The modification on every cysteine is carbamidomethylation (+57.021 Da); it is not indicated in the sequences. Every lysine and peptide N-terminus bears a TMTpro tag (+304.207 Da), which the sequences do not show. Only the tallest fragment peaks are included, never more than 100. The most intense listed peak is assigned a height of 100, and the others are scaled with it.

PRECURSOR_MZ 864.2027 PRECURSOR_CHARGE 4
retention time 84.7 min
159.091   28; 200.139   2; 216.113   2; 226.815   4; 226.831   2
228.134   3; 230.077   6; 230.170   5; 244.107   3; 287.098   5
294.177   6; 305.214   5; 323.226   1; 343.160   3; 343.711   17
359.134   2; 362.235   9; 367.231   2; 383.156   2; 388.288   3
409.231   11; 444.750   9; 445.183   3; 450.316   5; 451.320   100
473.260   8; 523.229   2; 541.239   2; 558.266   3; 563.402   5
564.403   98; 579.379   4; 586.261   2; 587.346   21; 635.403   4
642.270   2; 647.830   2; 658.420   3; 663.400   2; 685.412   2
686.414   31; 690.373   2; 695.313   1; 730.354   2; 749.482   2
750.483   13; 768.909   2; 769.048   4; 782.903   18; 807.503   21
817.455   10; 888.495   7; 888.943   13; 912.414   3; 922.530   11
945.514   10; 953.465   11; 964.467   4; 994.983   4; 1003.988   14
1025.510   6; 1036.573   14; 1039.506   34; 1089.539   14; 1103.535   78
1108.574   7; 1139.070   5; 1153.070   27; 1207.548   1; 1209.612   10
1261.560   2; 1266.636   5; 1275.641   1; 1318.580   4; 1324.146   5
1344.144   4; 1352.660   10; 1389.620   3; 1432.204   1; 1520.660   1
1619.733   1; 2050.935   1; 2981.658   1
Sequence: GPQVMAGYWNRPDETAQVLNDGWLK 0.99
Theoretical neutral mass: 3452.7796 Da
Mass error: +0.6 ppm
Backbone bonds with an ion: 20 of 24
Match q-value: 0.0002
Organism: Bdellovibrio bacteriovorus
Measured neutral mass: 3452.782 Da
Order not shown by the fragments: P2-Q3, W9-R11, P12-D13
Peaks accounted for: 451.32 -> y1; 564.40 -> y2; 1103.54 -> b17²⁺; 1039.51 -> b16²⁺; 686.41 -> b4; 159.09 -> imm. W; 1153.07 -> b18²⁺; 587.35 -> b3; 807.50 -> y4; 782.90 -> b11²⁺; 1036.57 -> y6; 1003.99 -> b15²⁺; 750.48 -> y3; 888.94 -> b13²⁺; 922.53 -> y5; 953.47 -> b14²⁺; 817.46 -> b5; 1209.61 -> b19²⁺; 945.51 -> b7; 1352.66 -> b22²⁺; 362.24 -> b1; 888.50 -> b6; 1108.57 -> b8; 230.08 -> int(ND); 1324.15 -> b21²⁺; 287.10 -> int(NDG); 305.21 -> tag ion; 1266.64 -> b20²⁺; 1344.14 -> b22-NH3²⁺; 994.98 -> b15-H2O²⁺; 343.16 -> int(LND); 228.13 -> int(QV); 244.11 -> int(GW); 658.42 -> a4; 642.27 -> int(PDETAQ); 359.13 -> int(DGW); 367.23 -> y3-NH3²⁺; 216.11 -> int(GW-CO); 200.14 -> int(QV-CO)

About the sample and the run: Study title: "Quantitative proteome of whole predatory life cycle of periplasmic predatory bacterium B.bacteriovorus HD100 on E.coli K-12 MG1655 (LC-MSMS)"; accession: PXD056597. The material is from Bdellovibrio bacteriovorus HD100. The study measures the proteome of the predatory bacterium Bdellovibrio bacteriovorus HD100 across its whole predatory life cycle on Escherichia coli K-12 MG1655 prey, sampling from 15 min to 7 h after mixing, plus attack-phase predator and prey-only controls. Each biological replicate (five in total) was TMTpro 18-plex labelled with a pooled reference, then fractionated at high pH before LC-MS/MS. The proteins had been digested by trypsin. The spectra were recorded on Orbitrap Fusion Lumos.